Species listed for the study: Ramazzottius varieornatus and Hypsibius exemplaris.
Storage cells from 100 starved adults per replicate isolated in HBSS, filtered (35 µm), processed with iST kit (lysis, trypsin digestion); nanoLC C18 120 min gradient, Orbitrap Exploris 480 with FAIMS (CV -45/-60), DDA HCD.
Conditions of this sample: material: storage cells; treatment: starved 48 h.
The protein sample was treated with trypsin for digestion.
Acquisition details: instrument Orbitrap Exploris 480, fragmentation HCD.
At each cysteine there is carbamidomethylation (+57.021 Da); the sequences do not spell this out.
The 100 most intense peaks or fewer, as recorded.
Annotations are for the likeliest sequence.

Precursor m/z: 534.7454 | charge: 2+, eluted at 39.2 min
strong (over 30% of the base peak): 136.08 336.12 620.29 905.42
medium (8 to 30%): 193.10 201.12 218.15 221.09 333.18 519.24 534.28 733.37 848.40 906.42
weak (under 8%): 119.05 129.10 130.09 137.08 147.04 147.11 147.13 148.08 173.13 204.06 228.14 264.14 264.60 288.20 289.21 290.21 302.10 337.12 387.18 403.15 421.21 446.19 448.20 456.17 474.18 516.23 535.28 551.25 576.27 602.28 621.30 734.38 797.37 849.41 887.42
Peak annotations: 147.11: y1 +K; 218.15: y2 +A; 333.18: y3 +D; 448.20: y4 +D; 519.24: y5 +A; 620.29: y6 +T; 733.37: y7 +I; 848.40: y8 +D; 905.42: y9 +G; 221.09: b2 +YG; 336.12: b3 +D; 129.10: y1-H2O; 130.09: y1-NH3; 201.12: y2-NH3; 602.28: y6-H2O; 887.42: y9-H2O; 193.10: a2; 302.10: internal ADD; 403.15: internal TADD; 136.08: Imm-Y; 137.08: Imm-Y isotope; 337.12: b3 isotope; 621.30: y6 isotope; 734.38: y7 isotope; 849.41: y8 isotope; 906.42: y9 isotope
Candidate peptides: {"YGDITADDAK": 0.99}
PTMs: none
Elemental formula: C45H69N11O19
Theoretical neutral mass: 1067.4771 Da
Error: -0.8 ppm
Intensity explained: 84%
Bond coverage: 9 of 9
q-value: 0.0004
Source protein: Staphylococcal nuclease domain-containing protein 1 (BV898_06645, A0A1W0WW52)
Position in protein: 888-897
Taxon: Hypsibius exemplaris
Observed mass: 1067.476 Da
Stretches of unproven order: none